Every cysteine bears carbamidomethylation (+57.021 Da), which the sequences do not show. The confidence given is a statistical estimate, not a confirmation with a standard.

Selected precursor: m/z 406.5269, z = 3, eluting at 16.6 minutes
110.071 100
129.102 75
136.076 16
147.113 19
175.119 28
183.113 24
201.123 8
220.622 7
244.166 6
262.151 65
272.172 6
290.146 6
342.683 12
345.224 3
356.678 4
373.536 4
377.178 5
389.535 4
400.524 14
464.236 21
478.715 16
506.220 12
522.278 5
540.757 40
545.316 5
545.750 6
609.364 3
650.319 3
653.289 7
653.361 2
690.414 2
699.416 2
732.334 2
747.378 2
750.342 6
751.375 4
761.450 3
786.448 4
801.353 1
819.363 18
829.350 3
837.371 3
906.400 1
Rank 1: HSRSPFEDSR, probability 0.99
Chemical formula: C50H76N18O18
Monoisotopic mass: 1216.5585 Da
Share of listed intensity explained: 56%
Bond coverage: 8 of 9
Protein: Insulin receptor substrate 4 (IRS4, O14654)
Residues: 732-741
Assigned peaks:
110.071 100 imm H
129.102 75 ?
136.076 16 ?
147.113 19 ?
175.119 28 y1+
183.113 24 ?
201.123 8 ?
220.622 7 ?
244.166 6 ?
262.151 65 y2+
272.172 6 ?
290.146 6 ?
342.683 12 ?
345.224 3 ?
356.678 4 b6++
373.536 4 ?
377.178 5 y3+
389.535 4 ?
400.524 14 p-H2O+++
464.236 21 ?
478.715 16 b8++
506.220 12 y4+
522.278 5 ?
540.757 40 y9++
545.316 5 ?
545.750 6 ?
609.364 3 ?
650.319 3 ?
653.289 7 y5+
653.361 2 ?
690.414 2 ?
699.416 2 ?
732.334 2 y6-H2O+
747.378 2 ?
750.342 6 y6+
751.375 4 ?
761.450 3 ?
786.448 4 ?
801.353 1 ?
819.363 18 y7-H2O+
829.350 3 ?
837.371 3 y7+
906.400 1 ?

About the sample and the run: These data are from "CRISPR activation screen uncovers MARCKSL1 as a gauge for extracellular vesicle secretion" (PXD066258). Sample species: Homo sapiens. The digest was prepared with trypsin. The method of fragmentation was HCD.